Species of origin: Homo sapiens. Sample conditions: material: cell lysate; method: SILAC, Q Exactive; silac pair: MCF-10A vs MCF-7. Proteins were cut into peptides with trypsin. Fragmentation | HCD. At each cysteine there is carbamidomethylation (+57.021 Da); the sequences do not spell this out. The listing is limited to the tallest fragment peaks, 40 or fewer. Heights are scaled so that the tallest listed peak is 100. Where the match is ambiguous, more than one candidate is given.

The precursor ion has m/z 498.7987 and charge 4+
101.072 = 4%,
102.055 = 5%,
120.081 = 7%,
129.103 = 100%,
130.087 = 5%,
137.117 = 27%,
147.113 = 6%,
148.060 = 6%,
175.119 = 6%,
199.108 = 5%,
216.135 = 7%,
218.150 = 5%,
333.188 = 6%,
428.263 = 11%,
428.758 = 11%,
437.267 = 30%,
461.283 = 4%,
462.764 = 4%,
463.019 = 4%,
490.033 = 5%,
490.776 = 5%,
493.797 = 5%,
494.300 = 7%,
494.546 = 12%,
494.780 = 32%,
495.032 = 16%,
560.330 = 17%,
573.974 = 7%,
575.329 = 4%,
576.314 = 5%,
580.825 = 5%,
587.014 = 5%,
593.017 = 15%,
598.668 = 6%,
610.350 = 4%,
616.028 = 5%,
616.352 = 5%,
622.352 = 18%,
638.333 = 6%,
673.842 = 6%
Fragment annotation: y1 +K = 147.11 | y2 +A = 218.15 | y7++ = 437.27 | y8++ +D = 494.78 | y9++ +Y = 576.31 | y14+++ = 593.02 | b2 +SK = 216.14 | b9++ = 560.33 | b15+++ = 616.03 | y1-H2O = 129.10 | y1-NH3 = 130.09 | y7-H2O++ = 428.26 | y7-NH3++ = 428.76 | b2-NH3 = 199.11 | precursor-H2O++++ = 494.30 | precursor-NH3++++ = 494.55 | immonium Q = 101.07 | immonium E = 102.06
Possible peptides: {"SKKIQKKYDERKKNAK": "high, 90%"}
PTMs: none
Formula: C87H154N28O25
Calculated monoisotopic mass: 1991.1640 Da
Precursor mass error: +0.9 ppm
Share of listed intensity explained: 64%
Source protein: Small ribosomal subunit protein eS8 (RPS8, P62241)
Position in protein: 142-157
Taxon: Homo sapiens
Measured neutral mass: 1991.166 Da
Residues whose order the peaks leave open: S1-K2, K3-K7, E10-N14